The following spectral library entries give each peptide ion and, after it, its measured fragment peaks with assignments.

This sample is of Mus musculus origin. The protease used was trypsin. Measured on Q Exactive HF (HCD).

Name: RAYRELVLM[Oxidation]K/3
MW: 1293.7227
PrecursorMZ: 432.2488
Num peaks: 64
101.072 13
102.056 11 Imm-E
104.053 9 Imm-M
110.072 23
120.081 29
129.066 6
129.102 78 y1-18
130.086 45 y1-17
136.076 15 Imm-Y
147.113 63 y1
169.133 10
173.129 18
187.144 93
200.183 7
208.954 10
210.950 12
215.139 15
216.198 14
216.223 100
233.096 7
265.119 8
274.155 11 b4^2
276.158 7
301.304 17
301.347 16
330.681 16
338.682 11 b5^2
361.026 10
362.026 14
390.239 13
395.224 7 b6^2
404.913 15
405.245 17
410.915 51 prec-64^3
423.725 9
444.759 37 b7^2
487.299 36
492.230 7
501.299 67 b8^2
528.818 9
531.324 8
542.817 25
547.300 13 b4
551.331 9
551.825 32
574.814 6 b9^2
575.293 29
583.334 8
583.826 10
589.248 9
604.357 9
606.277 9
619.283 12
630.313 8
647.324 13
648.328 42
659.332 7 b5-17
660.366 8
690.357 8
700.343 7
718.352 13
733.408 8
751.368 8
761.417 7
Confidence in the match: 98%

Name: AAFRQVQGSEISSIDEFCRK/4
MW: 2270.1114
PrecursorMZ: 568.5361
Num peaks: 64
101.071 28 Imm-Q
102.055 26 Imm-E
110.071 18
115.087 71 a2
120.081 66 Imm-F
127.050 12
129.102 30 y1-18
130.086 15 y1-17
136.075 19
143.081 54 b2
147.113 32 y1
159.092 12
173.128 20 internal IS-28
185.165 33
197.129 12
199.071 14 internal SE-18
199.180 14
201.122 22 internal IS
213.159 28
215.139 54 internal EI-28
216.291 21
216.332 23
217.082 21 internal SE
243.133 29 internal EI
249.160 28
256.092 39 internal GSE-18
274.103 31 internal GSE
277.153 18 y4^2
301.327 26
323.195 81
399.184 16 y6^2
406.223 11 y3
446.248 15 b4
499.241 23 y8^2
503.319 16
542.758 58 y9^2
553.289 27 y4
574.308 43 b5
599.302 26 y10^2
618.346 12
645.384 21 a6
659.364 20
669.265 15
673.376 51 b6
682.334 46 y5
697.311 18
726.840 12 y13-18^2
730.390 12
735.849 33 y13^2
747.387 12
791.364 22 y14-17^2
797.360 98 y6
801.430 15 b7
810.394 19
859.486 21
894.455 45
910.442 29 y7
923.484 25
932.457 30
956.410 13
997.477 47 y8
1023.499 12
1084.508 100 y9
1197.586 14 y10
Confidence in the match: 99%